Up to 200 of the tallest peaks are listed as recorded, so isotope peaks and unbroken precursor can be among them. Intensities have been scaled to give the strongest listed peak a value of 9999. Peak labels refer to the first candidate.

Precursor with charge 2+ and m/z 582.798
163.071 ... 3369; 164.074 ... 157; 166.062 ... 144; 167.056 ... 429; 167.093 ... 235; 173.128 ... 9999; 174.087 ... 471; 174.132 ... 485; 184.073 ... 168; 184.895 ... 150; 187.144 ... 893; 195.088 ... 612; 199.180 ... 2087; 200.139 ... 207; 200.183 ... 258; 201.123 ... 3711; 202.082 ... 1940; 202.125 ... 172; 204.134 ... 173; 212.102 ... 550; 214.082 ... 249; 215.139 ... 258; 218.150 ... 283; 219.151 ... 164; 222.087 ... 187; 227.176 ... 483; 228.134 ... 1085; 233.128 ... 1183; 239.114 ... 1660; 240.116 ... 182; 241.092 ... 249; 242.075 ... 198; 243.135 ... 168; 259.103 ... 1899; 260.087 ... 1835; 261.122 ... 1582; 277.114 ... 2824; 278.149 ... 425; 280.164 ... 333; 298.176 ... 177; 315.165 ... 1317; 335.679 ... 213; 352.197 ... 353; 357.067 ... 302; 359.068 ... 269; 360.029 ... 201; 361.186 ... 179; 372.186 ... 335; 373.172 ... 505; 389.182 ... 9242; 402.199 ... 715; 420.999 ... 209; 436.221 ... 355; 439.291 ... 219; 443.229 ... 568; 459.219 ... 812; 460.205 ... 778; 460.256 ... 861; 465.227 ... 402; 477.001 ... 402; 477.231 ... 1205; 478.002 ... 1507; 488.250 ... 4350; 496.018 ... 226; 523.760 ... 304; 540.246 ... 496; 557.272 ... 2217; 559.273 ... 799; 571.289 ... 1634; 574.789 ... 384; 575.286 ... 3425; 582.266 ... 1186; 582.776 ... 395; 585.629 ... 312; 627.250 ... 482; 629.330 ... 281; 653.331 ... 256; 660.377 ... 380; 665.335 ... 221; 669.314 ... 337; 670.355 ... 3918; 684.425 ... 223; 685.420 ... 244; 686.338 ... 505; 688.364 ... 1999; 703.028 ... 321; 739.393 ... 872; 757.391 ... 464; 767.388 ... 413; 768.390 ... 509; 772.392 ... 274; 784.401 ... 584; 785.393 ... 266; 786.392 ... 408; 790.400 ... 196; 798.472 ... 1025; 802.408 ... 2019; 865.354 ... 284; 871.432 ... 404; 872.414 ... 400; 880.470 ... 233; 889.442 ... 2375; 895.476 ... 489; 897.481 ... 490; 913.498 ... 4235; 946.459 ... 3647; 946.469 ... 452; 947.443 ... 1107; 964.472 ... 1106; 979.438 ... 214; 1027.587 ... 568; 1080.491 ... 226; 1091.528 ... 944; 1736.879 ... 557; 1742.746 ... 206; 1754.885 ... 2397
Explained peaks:
mz,ion
218.150,y_2 +AK
460.256,y_4 +NQ
575.286,y_5 +D
688.364,y_6 +I
477.231,b_4
947.443,b_8
200.139,y_2-H2O
443.229,y_4-NH3
557.272,y_5-H2O
670.355,y_6-H2O
335.679,y_6-H2O++
459.219,b_4-H2O
201.123,a_2
202.125,a_2 M+1
Shortlist:
- DITFIDNQAK, probability 50%

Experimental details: The analysed material came from Flavobacterium johnsoniae. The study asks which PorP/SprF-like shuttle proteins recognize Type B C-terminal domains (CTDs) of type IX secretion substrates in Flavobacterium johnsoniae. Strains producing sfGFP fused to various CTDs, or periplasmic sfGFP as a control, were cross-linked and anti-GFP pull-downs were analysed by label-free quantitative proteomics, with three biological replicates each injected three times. Experimental condition: strain: CJ1827 (streptomycin-resistant derivative of ATCC 17061); material: cell lysate; medium: Casitone Yeast Extract (CYE); extract: anti-GFP co-immunoprecipitation after DSSO cross-linking. Cleaved with trypsin. Analysis was carried out on Q Exactive Plus. Processing: isotope clusters collapsed and converted to charge 1; other peaks left as measured.